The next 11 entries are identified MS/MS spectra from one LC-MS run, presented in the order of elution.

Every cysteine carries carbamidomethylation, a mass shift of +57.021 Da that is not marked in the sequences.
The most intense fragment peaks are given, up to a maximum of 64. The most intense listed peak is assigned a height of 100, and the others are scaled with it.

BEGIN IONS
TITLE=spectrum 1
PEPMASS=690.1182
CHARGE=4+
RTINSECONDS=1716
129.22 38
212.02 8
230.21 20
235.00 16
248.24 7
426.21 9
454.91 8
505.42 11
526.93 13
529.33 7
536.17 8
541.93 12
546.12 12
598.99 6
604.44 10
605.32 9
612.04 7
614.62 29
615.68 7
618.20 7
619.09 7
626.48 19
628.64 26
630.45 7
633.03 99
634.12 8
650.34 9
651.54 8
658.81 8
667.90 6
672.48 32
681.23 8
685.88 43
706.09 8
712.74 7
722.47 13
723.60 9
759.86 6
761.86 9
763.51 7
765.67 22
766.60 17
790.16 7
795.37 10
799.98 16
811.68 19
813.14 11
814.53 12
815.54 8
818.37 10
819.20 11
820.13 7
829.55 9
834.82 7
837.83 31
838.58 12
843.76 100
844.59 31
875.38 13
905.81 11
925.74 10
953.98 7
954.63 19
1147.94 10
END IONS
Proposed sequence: TKPHCNIGTIGHVDHGKTSLTAAITK
Estimated confidence: confident
Modifications: only the fixed ones
Precursor error: +1.6 ppm
Share of listed intensity explained: 41%
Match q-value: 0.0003
What each peak is:
  129.22 y1-H2O
  212.02 b2-H2O
  230.21 b2
  248.24 y2
  426.21 b7^2+
  454.91 b8^2+
  505.42 b9^2+
  546.12 y16^3+ or y11^2+
  604.44 y6
  614.62 y12^2+
  658.81 b12^2+
  681.23 b19^3+
  685.88 precursor-H2O^4+
  765.67 y22^3+ or b14^2+
  790.16 y15^2+
  799.98 b23^3+
  818.37 y16^2+
  843.76 y24^3+
  875.38 y17^2+
  925.74 y18^2+
  953.98 y19^2+
  1147.94 y22^2+

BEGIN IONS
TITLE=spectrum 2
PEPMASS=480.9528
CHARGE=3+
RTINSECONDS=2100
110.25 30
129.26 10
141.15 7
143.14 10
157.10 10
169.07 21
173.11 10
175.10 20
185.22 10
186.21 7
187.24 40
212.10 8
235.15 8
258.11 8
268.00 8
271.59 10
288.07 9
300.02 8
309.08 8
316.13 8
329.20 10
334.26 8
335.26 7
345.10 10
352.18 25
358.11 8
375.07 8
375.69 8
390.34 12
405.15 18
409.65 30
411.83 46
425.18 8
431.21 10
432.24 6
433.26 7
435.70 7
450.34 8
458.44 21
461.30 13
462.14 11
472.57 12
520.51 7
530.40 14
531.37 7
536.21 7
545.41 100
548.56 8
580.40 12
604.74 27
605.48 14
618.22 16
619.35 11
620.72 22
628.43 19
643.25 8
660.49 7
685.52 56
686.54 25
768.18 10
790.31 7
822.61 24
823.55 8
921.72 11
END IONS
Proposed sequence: TLHPAVHGGLLAVR
Estimated confidence: confident
Modifications: none
Precursor error: +0.3 ppm
Share of listed intensity explained: 54%
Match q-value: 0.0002
Protein's organism: Methylorubrum extorquens
What each peak is:
  110.25 H immonium
  157.10 y1-H2O
  173.11 y3^2+
  175.10 y1
  187.24 a2
  345.10 y3
  352.18 b3
  409.65 y12^3+
  411.83 y8^2+
  431.21 b4-H2O
  435.70 b9^2+
  458.44 y4
  461.30 y9^2+
  520.51 b5
  545.41 y11^2+
  628.43 y6
  685.52 y7
  686.54 y7 isotope
  822.61 y8
  823.55 y8 isotope
  921.72 y9

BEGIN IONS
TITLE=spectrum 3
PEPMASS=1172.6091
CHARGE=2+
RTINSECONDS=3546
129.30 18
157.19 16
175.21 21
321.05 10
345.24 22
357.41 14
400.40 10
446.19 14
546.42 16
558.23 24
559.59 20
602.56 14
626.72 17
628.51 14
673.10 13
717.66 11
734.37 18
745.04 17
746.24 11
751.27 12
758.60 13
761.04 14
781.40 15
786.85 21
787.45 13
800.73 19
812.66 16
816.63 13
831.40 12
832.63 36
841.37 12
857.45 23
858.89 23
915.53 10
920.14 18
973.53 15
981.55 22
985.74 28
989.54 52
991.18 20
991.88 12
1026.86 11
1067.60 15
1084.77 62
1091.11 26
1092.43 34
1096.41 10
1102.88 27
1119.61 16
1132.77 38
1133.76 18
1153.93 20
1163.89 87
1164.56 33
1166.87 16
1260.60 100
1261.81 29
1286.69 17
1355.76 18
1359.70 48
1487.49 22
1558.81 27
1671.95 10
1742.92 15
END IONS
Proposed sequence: KVTASDAIAQVGTISANGDAEIGR
Estimated confidence: confident
Modifications: none
Precursor error: +0.3 ppm
Share of listed intensity explained: 44%
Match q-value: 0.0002
Protein's organism: Methylorubrum extorquens
What each peak is:
  157.19 y1-H2O
  175.21 y1
  345.24 y3
  400.40 b4
  602.56 b6 or y12^2+
  758.60 a8
  831.40 y8
  857.45 b9
  985.74 b10
  989.54 y10
  1067.60 b11-NH3
  1084.77 b11
  1163.89 precursor-H2O^2+
  1164.56 precursor-NH3^2+
  1260.60 y13
  1355.76 b14
  1359.70 y14
  1558.81 y16
  1671.95 y17
  1742.92 y18

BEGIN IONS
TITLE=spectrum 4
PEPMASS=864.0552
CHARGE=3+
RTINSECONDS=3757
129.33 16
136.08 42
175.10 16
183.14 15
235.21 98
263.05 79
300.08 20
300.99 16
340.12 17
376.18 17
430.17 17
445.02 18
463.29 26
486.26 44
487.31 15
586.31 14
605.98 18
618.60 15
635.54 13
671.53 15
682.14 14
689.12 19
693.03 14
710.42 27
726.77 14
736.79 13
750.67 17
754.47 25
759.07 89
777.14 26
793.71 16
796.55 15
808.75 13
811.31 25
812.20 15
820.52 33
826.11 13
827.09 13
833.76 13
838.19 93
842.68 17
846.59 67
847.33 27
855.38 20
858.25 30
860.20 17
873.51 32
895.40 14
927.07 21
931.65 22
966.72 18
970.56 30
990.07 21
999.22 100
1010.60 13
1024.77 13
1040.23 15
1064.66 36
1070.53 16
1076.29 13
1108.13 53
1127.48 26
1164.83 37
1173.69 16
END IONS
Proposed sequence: YVISMGSCANGGGYYHYSYSVVR
Estimated confidence: confident
Modifications: only the fixed ones
Precursor error: +0.8 ppm
Share of listed intensity explained: 46%
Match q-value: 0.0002
Protein's organism: Methylorubrum extorquens
What each peak is:
  136.08 Y immonium
  175.10 y1
  235.21 a2
  263.05 b2
  376.18 b3
  463.29 b4
  618.60 y16^3+ or b13-H2O^2+
  710.42 y6
  754.47 y13^2+
  811.31 y14^2+
  847.33 y15^2+
  855.38 y7-H2O
  858.25 precursor-H2O^3+
  873.51 y7
  927.07 y16^2+
  970.56 y17^2+
  999.22 y18^2+
  1010.60 y8
  1064.66 y19^2+
  1108.13 y20^2+
  1164.83 y21^2+
  1173.69 y9

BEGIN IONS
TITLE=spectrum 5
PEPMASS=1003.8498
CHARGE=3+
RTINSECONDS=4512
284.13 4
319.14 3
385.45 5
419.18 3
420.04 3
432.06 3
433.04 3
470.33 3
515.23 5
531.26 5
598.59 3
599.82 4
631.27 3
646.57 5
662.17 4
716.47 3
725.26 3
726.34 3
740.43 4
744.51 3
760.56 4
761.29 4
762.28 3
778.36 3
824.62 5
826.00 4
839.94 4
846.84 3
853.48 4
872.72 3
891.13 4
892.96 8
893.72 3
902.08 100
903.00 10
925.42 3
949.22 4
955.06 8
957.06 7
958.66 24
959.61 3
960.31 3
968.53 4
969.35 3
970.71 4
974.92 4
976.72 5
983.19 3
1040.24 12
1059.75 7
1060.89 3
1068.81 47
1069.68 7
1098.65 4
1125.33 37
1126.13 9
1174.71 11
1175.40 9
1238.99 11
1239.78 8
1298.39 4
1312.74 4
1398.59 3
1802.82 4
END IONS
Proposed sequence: LTNGFEVIGYIPGEGHNLQEHSVVMIR
Estimated confidence: confident
Modifications: none
Precursor error: +3.2 ppm
Share of listed intensity explained: 59%
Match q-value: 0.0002
Protein's organism: Methylorubrum extorquens
What each peak is:
  419.18 y3
  515.23 b5-H2O
  662.17 b6
  760.56 y13^2+
  761.29 b7
  853.48 y15^2+
  892.96 y16-H2O^2+
  902.08 y16^2+
  958.66 y17^2+
  970.71 y8
  1040.24 y18^2+
  1068.81 y19^2+
  1098.65 y9
  1125.33 y20^2+
  1174.71 y21^2+
  1238.99 y22^2+
  1312.74 y23^2+
  1802.82 y16

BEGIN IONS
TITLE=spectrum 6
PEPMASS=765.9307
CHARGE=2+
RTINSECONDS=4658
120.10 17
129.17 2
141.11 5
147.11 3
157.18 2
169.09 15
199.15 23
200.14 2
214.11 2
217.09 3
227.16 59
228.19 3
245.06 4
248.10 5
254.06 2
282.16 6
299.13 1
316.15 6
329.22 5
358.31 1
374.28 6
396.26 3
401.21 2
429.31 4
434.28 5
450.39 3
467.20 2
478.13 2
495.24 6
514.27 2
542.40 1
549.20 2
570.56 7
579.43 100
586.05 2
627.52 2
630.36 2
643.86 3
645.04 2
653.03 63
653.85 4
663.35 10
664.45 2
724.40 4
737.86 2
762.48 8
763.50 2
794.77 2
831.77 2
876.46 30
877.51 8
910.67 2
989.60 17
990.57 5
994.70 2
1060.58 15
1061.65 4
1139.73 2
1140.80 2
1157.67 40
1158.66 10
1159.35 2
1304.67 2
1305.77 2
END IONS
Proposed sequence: LLFPAINVNDSVTK
Estimated confidence: confident
Modifications: none
Precursor error: +1.0 ppm
Share of listed intensity explained: 81%
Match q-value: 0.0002
Protein's organism: Methylorubrum extorquens
What each peak is:
  120.10 F immonium
  129.17 y1-H2O
  147.11 y1
  199.15 a2
  227.16 b2
  248.10 y2
  329.22 y3-H2O
  374.28 b3
  434.28 y4
  495.24 y9^2+
  542.40 b5
  579.43 y11^2+
  643.86 y12-H2O^2+
  653.03 y12^2+
  663.35 y6
  664.45 y6 isotope
  762.48 y7
  763.50 y7 isotope
  876.46 y8
  877.51 y8 isotope
  989.60 y9
  990.57 y9 isotope
  1060.58 y10
  1061.65 y10 isotope
  1157.67 y11
  1158.66 y11 isotope
  1304.67 y12
  1305.77 y12 isotope

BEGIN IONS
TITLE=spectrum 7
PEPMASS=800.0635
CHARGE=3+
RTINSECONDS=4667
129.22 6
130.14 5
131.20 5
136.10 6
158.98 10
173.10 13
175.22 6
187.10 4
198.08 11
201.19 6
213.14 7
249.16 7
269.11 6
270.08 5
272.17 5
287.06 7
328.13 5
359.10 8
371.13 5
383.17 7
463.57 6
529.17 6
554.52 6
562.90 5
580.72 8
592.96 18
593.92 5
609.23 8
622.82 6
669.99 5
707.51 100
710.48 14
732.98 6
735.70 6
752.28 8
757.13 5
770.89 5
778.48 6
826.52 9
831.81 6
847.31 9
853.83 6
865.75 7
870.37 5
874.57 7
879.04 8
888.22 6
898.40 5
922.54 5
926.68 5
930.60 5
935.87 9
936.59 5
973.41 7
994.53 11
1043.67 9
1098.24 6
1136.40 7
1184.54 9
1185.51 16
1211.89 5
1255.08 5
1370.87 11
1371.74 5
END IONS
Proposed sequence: ASGVDVISLSVGEPDFDTPDHIK
Estimated confidence: probable
Modifications: none
Precursor error: -0.5 ppm
Share of listed intensity explained: 22%
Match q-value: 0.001
What each peak is:
  158.98 b2
  198.08 b3-H2O
  529.17 b6
  592.96 y10^2+
  609.23 y5
  710.48 y6
  826.52 y15-H2O^2+
  879.04 y16^2+
  935.87 y17^2+
  1184.54 y10
  1370.87 y12
  1371.74 y12 isotope

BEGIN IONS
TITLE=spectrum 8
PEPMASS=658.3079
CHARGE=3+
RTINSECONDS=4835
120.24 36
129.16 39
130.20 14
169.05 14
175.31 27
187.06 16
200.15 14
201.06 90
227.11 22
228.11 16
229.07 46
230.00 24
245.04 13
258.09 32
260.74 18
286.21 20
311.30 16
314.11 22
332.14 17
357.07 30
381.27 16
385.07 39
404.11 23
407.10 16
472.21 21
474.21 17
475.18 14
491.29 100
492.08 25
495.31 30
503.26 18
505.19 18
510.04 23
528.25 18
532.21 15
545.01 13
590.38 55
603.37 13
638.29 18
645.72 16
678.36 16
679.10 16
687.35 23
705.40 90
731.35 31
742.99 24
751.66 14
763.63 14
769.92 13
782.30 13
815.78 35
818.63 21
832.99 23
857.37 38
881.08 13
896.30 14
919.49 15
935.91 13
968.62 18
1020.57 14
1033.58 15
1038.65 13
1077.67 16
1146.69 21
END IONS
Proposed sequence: EMAAFAQFGSDLDVSTQR
Estimated confidence: confident
Modifications: none
Precursor error: +1.1 ppm
Share of listed intensity explained: 31%
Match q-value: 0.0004
Protein's organism: Methylorubrum extorquens
What each peak is:
  120.24 F immonium
  286.21 y2-NH3
  314.11 b3-H2O
  332.14 b3
  491.29 y4
  532.21 b5-H2O
  590.38 y5
  687.35 y6-H2O
  705.40 y6
  731.35 b7-H2O
  857.37 y16^2+
  896.30 b8
  1020.57 y9
  1077.67 y10

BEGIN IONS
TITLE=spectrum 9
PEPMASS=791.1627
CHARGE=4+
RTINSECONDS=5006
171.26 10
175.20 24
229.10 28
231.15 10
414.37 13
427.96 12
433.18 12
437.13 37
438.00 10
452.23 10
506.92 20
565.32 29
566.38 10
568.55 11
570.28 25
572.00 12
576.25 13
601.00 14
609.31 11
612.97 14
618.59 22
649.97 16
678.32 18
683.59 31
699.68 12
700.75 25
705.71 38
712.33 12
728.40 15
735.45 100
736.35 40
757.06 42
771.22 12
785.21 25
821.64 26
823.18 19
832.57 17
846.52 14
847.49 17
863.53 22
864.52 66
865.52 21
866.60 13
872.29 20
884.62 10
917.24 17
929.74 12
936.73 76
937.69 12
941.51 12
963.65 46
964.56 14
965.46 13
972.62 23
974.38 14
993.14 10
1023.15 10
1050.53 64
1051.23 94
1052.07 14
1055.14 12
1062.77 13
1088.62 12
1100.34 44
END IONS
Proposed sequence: VGKEGVITVEEAKTAETELDVVEGLQFDR
Estimated confidence: confident
Modifications: none
Precursor error: +2.4 ppm
Share of listed intensity explained: 56%
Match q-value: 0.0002
Protein's organism: Methylorubrum extorquens
What each peak is:
  175.20 y1
  414.37 b4
  437.13 y3
  438.00 y3 isotope
  506.92 b10^2+
  565.32 y4
  566.38 y4 isotope
  570.28 b6
  678.32 y5
  683.59 b7
  735.45 y6
  736.35 y6 isotope
  757.06 b15^2+
  821.64 b16^2+
  846.52 y7-H2O
  847.49 y7-NH3
  864.52 y7
  865.52 y7 isotope
  872.29 b17^2+
  936.73 b18^2+
  963.65 y8
  964.56 y8 isotope
  993.14 b19^2+
  1050.53 b20^2+
  1062.77 y9
  1100.34 b21^2+

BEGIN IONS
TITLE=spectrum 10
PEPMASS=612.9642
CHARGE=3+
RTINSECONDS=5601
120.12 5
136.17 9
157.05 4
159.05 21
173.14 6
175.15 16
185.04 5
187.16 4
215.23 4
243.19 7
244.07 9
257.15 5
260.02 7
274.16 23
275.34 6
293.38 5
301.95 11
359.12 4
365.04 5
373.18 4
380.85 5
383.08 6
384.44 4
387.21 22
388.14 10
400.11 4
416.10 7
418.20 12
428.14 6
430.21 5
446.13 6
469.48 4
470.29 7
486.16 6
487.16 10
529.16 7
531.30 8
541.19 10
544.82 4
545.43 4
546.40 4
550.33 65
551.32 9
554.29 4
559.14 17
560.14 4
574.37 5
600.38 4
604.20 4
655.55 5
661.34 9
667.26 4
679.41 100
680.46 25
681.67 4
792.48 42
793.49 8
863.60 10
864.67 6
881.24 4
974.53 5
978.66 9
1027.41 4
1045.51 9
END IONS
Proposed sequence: GSDWLGDQDAIEYLVR
Estimated confidence: confident
Modifications: none
Precursor error: +1.0 ppm
Share of listed intensity explained: 71%
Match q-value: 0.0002
What each peak is:
  136.17 Y immonium
  159.05 W immonium
  175.15 y1
  257.15 y2-NH3
  260.02 b3
  274.16 y2
  387.21 y3
  418.20 a4
  428.14 b4-H2O
  430.21 b8^2+
  446.13 b4
  531.30 a5
  541.19 b5-H2O
  550.33 y4
  551.32 y4 isotope
  559.14 b5
  560.14 b5 isotope
  661.34 y5-H2O
  679.41 y5
  680.46 y5 isotope
  792.48 y6
  793.49 y6 isotope
  863.60 y7
  864.67 y7 isotope
  974.53 b9
  978.66 y8
  1027.41 b10-H2O
  1045.51 b10

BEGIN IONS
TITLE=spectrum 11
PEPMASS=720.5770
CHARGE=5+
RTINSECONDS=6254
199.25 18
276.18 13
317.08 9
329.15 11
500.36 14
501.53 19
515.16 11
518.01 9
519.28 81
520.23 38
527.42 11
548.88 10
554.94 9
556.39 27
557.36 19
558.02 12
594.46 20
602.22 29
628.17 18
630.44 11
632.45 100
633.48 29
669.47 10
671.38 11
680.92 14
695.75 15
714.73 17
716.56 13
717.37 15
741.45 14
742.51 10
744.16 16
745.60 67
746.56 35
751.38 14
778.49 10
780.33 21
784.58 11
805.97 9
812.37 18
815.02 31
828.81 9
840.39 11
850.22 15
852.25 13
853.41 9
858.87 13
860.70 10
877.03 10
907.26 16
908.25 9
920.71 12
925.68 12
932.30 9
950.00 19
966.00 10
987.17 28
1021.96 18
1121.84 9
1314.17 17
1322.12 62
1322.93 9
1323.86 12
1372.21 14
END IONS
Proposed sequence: LGRPVAFGEDCVGEAAASAIAALKDGDVILLENTR
Estimated confidence: probable
Modifications: only the fixed ones
Precursor error: +0.7 ppm
Share of listed intensity explained: 40%
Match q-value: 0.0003
Protein's organism: Methylorubrum extorquens
What each peak is:
  276.18 y2
  519.28 y4
  520.23 y4 isotope
  594.46 b6
  632.45 y5
  633.48 y5 isotope
  717.37 precursor-H2O^5+
  741.45 b7
  745.60 y6
  746.56 y6 isotope
  950.00 y18^2+
  1322.12 b27^2+

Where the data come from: Source species: Methylorubrum extorquens PA1. The sample: strain: PA1; material: bacterial cells. The proteins were cleaved with trypsin. MS instrument: Orbitrap Fusion | fragmentation: HCD. Fragment m/z values are accurate only to about 0.5.